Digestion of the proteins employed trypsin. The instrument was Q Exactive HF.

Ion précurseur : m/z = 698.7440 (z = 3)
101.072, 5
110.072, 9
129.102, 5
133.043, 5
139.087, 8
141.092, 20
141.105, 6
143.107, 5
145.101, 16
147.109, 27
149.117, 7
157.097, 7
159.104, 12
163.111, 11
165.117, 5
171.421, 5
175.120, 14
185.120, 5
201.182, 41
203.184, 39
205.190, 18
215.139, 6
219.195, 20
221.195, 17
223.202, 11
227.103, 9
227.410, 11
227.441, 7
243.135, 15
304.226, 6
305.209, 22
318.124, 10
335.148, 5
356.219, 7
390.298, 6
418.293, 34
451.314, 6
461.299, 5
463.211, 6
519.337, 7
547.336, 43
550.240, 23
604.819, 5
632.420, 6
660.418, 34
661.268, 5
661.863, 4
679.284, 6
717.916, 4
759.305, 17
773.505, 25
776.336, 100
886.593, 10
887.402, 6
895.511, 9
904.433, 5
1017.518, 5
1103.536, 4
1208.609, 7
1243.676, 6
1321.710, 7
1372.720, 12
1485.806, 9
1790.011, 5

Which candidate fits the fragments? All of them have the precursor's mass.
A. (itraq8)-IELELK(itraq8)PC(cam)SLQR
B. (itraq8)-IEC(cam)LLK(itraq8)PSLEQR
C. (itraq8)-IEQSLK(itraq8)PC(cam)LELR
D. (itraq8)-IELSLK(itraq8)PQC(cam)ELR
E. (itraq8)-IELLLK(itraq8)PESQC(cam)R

Chosen: E ((itraq8)-IELLLK(itraq8)PESQC(cam)R).

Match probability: 99%
Labelled peaks: {"175.120": "y1", "335.148": "y2", "463.211": "y3", "550.240": "y4", "679.284": "y5", "776.336": "y6", "604.819": "y7²⁺", "1321.710": "y8", "717.916": "y9²⁺", "418.293": "b1", "547.336": "b2", "660.418": "b3", "773.505": "b4", "886.593": "b5", "318.124": "y2-NH3", "661.268": "y5-H2O", "759.305": "y6-NH3", "390.298": "a1", "519.337": "a2", "632.420": "a3", "215.139": "internal EL-CO", "227.103": "internal PE", "243.135": "internal EL", "356.219": "internal ELL", "101.072": "imm Q", "133.043": "imm C(cam)"}